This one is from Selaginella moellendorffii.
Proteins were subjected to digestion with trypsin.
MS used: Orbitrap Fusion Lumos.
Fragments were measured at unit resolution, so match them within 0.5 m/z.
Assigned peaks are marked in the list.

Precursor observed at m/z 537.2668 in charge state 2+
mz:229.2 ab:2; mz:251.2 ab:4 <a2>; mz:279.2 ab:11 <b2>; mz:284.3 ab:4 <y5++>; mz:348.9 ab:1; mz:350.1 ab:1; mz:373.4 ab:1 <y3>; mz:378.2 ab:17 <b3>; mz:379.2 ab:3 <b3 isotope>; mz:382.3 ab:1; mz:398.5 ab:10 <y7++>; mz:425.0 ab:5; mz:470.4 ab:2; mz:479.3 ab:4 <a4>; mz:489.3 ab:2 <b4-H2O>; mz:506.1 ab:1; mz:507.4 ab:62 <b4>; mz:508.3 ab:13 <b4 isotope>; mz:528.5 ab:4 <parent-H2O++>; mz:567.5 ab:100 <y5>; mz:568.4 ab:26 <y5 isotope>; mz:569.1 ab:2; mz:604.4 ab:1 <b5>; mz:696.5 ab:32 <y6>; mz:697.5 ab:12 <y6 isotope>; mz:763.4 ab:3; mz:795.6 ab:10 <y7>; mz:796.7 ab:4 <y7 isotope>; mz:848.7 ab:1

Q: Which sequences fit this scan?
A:
#1 DYVEPPPTR (confidence 99%)

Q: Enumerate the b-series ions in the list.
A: b2, b3, b4 and b5.

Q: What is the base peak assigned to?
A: The signal at m/z 567.5 is annotated y5: the last 5 residues (PPPTR), charge 1+.

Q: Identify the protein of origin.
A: Uncharacterized protein (SELMODRAFT_183182, D8S9G4), residues 29 to 37.